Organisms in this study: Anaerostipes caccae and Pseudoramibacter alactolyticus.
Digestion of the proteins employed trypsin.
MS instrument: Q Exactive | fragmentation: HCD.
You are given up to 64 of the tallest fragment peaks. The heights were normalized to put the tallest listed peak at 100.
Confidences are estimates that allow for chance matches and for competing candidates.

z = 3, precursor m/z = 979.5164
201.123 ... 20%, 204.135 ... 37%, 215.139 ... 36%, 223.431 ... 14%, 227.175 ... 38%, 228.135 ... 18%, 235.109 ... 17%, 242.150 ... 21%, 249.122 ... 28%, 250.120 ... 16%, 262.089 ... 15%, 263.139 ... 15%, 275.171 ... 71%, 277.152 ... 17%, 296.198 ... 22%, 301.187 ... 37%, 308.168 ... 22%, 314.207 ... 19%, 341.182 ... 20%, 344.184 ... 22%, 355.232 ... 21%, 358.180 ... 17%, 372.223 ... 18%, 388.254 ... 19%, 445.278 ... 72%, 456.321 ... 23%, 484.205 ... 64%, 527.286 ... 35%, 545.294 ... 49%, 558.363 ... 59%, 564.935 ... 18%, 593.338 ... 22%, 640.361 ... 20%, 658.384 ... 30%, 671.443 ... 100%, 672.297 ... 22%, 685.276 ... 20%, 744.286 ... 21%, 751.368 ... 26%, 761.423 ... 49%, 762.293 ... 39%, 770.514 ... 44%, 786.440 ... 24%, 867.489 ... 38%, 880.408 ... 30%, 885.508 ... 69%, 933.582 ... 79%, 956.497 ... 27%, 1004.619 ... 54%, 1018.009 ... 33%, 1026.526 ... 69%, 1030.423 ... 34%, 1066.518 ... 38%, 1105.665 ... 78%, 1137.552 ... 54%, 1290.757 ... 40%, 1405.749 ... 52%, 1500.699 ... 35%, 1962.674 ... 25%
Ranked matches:
- SSGISLLQVPDGVDYDGQTAYVIIGIAGK, secure, 99%
Modified residues: none
Molecular formula: C131H210N32O44
Mass error: +3.2 ppm
Share of listed intensity explained: 61%
Backbone bonds with an ion: 15 of 28
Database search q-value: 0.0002
Source protein: Mannitol-specific phosphotransferase enzyme IIA component (ANACAC_01655, B0MDL2)
Residues: 76-104
Species: Anaerostipes caccae
Neutral mass: 2935.527 Da
Order not shown by the fragments: S1-L6, P10-D16, G17-Q18, G28-K29
Ions assigned:
204.135 → y2
275.171 → y3
388.254 → y4
445.278 → y5
558.363 → y6
671.443 → y7
770.514 → y8
933.582 → y9
1004.619 → y10
1105.665 → y11
1290.757 → y13
1026.526 → y20^2
545.294 → b6
658.384 → b7
786.440 → b8
885.508 → b9
1018.009 → y20-NH3^2
527.286 → b6-H2O
640.361 → b7-H2O
867.489 → b9-H2O
201.123 → int. IS
227.175 → int. LL
228.135 → int. QV
235.109 → int. AY
242.150 → int. LQ
263.139 → int. YV
296.198 → int. ISL-H2O
314.207 → int. ISL
355.232 → int. LLQ
484.205 → int. PDGVD